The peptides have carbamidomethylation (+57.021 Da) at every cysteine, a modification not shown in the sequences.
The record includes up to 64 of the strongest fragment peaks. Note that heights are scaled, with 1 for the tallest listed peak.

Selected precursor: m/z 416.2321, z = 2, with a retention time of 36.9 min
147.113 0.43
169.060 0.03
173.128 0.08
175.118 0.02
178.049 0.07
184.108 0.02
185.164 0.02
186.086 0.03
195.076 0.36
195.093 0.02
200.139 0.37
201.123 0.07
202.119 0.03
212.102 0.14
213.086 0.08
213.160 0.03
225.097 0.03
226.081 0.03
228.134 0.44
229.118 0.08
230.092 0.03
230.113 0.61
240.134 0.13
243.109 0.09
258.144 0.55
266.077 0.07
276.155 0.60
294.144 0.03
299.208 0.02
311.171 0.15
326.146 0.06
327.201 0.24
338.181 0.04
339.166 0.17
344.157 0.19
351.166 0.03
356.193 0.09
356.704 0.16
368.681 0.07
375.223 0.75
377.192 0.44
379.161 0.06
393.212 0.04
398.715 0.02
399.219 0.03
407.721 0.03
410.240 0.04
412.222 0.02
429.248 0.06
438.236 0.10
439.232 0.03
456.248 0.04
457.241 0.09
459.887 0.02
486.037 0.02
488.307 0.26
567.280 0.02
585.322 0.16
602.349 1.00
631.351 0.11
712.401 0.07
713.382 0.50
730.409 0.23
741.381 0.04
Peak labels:
147.11	y1
276.16	y2
375.22	y3
488.31	y4
602.35	y5
730.41	y6
230.11	b2
344.16	b3
457.24	b4
258.14	y2-H2O
585.32	y5-NH3
712.40	y6-H2O
713.38	y6-NH3
356.70	y6-H2O^2
212.10	b2-H2O
213.09	b2-NH3
326.15	b3-H2O
439.23	b4-H2O
202.12	a2
429.25	a4
407.72	parent-NH3^2
185.16	int(IV-CO)
200.14	int(NI-CO)
201.12	int(VE-CO)
213.16	int(IV)
228.13	int(NI)
229.12	int(VE)
243.11	int(QN)
327.20	int(NIV)
356.19	int(QNI)
456.25	int(NIVE)
Putative IDs:
  TQNIVEK 99%
Monoisotopic mass: 830.4498 Da; Intensity explained: 76%; Residues the ladder does not order: none

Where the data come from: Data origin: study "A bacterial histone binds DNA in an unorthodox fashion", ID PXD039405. The sample: organism: Bdellovibrio bacteriovorus; material: cells; extract: whole cell extract; method: Q Exactive, HCD, 120 min gradient. The digestion used trypsin. Spectra were acquired by HCD fragmentation.